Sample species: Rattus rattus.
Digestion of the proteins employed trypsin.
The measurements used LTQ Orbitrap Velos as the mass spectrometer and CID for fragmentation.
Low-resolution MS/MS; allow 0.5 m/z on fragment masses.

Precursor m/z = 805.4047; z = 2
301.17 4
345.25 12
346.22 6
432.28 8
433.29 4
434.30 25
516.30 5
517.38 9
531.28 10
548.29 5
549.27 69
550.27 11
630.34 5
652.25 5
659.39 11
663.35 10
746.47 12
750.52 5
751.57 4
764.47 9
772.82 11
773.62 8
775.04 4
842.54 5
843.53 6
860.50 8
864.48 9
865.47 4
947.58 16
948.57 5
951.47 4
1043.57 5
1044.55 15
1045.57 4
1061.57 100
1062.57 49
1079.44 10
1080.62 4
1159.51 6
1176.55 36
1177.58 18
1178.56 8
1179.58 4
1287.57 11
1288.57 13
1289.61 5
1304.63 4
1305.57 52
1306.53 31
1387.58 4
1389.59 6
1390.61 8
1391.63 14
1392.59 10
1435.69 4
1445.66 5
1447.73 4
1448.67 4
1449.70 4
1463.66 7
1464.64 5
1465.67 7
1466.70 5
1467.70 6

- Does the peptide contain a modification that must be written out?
  Yes, an iTRAQ 8-plex tag on the N-terminus.

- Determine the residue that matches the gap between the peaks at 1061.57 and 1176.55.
  Here the gap is 114.98, a match for aspartate (D) with its residue mass of 115.03.

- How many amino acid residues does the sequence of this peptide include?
  Peptide length = 12 residues.

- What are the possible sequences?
  [iTRAQ8plex]-EDNSNSQVSGLR, probability 0.99

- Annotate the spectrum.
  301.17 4 unknown
345.25 12 y3
346.22 6 unknown
432.28 8 y4
433.29 4 unknown
434.30 25 b1
516.30 5 unknown
517.38 9 unknown
531.28 10 b2-H2O or y5
548.29 5 unknown
549.27 69 b2
550.27 11 b2 isotope
630.34 5 unknown
652.25 5 unknown
659.39 11 y6
663.35 10 b3
746.47 12 y7
750.52 5 b4
751.57 4 unknown
764.47 9 unknown
772.82 11 unknown
773.62 8 unknown
775.04 4 unknown
842.54 5 y8-H2O
843.53 6 y8-NH3
860.50 8 y8
864.48 9 b5
865.47 4 b5 isotope
947.58 16 y9
948.57 5 y9 isotope
951.47 4 b6
1043.57 5 y10-H2O
1044.55 15 y10-NH3
1045.57 4 y10-NH3 isotope
1061.57 100 y10
1062.57 49 y10 isotope
1079.44 10 b7
1080.62 4 b7 isotope
1159.51 6 y11-NH3
1176.55 36 y11
1177.58 18 y11 isotope
1178.56 8 unknown
1179.58 4 unknown
1287.57 11 unknown
1288.57 13 unknown
1289.61 5 unknown
1304.63 4 b10-H2O
1305.57 52 b10-NH3
1306.53 31 b10-NH3 isotope
1387.58 4 unknown
1389.59 6 unknown
1390.61 8 unknown
1391.63 14 unknown
1392.59 10 unknown
1435.69 4 b11
1445.66 5 unknown
1447.73 4 unknown
1448.67 4 unknown
1449.70 4 unknown
1463.66 7 unknown
1464.64 5 unknown
1465.67 7 unknown
1466.70 5 unknown
1467.70 6 unknown

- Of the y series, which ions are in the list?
  y3, y4, y6, y7, y8, y9, y10 and y11.

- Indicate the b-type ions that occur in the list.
  b1, b2, b3, b4, b5, b6, b7 and b11.

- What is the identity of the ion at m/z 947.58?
  The peak at m/z 947.58 is assigned to y9, which represents the last 9 residues (SNSQVSGLR), charge 1+.